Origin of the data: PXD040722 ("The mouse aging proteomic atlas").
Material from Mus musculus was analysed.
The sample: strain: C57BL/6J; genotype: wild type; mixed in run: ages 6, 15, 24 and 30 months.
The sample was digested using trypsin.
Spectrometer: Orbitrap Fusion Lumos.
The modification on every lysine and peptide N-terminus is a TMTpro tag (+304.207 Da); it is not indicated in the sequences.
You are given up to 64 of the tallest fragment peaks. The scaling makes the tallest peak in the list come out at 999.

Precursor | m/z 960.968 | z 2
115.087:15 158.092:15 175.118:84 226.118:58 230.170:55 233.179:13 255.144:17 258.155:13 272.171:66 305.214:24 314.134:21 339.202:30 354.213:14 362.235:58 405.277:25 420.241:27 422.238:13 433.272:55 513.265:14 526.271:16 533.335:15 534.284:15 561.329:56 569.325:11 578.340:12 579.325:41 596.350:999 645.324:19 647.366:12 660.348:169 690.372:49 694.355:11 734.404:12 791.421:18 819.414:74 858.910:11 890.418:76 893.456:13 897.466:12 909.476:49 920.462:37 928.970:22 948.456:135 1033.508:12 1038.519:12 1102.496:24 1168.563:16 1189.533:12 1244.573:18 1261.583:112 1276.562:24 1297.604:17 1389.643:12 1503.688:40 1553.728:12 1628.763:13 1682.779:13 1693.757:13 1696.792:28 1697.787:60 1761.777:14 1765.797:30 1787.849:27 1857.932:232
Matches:
1. GAQEEEPTDPQLM(ox)R, 0.99
Matched intensity: 64%
Backbone bonds with an ion: 8 of 13
Neutral mass: 1919.921 Da
Order not shown by the fragments: P7-D9, P10-M13
Labelled peaks: y5-CH4SO at 596.35, y5 at 660.35, b6 at 948.46, b9 at 1261.58, y1 at 175.12, b5 at 819.41, b1 at 362.24, b3 at 561.33, b2 at 433.27, y8-CH4SO at 909.48, b4 at 690.37, a6 at 920.46, int PQL at 339.20, a2 at 405.28, intact tag at 305.21, precursor-CH4SO 2+ at 928.97, int PTD at 314.13, a5 at 791.42, a3 at 533.34, y1-NH3 at 158.09, y2-CH4SO at 258.16, y9-CH4SO at 1038.52